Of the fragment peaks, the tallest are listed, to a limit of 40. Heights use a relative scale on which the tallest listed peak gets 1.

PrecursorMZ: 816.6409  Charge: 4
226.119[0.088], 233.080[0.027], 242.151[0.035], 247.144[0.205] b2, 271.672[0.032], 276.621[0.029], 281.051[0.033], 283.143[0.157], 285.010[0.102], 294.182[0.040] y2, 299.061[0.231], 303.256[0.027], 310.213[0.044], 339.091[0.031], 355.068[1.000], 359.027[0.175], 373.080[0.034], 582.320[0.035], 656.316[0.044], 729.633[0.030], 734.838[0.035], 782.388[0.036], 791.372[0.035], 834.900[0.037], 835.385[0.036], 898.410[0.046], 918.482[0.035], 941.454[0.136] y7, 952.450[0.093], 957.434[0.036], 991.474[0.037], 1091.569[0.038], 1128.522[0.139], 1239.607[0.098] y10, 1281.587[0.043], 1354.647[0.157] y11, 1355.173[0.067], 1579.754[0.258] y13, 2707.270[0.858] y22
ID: FVYFPDENHWVLHPQN(+0.98)AQVWQGEFFK 0.80; FVYFPDENHWVLHPQNAQ(+0.98)VWQGEFFK 0.05; none of these 0.15
Species: Flavobacterium johnsoniae

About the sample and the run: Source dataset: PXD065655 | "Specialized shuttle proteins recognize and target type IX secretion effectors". Sample source (organism): Flavobacterium johnsoniae. Recorded for this sample: strain: CJ1827 (streptomycin-resistant derivative of ATCC 17061); material: cell lysate; medium: Casitone Yeast Extract (CYE); extract: anti-GFP co-immunoprecipitation after DSSO cross-linking. The proteins were cleaved with trypsin. Mass spectrometer used: Q Exactive Plus. Peaks come from MaxQuant's processed lists, in which most multiply charged fragments are given as 1+.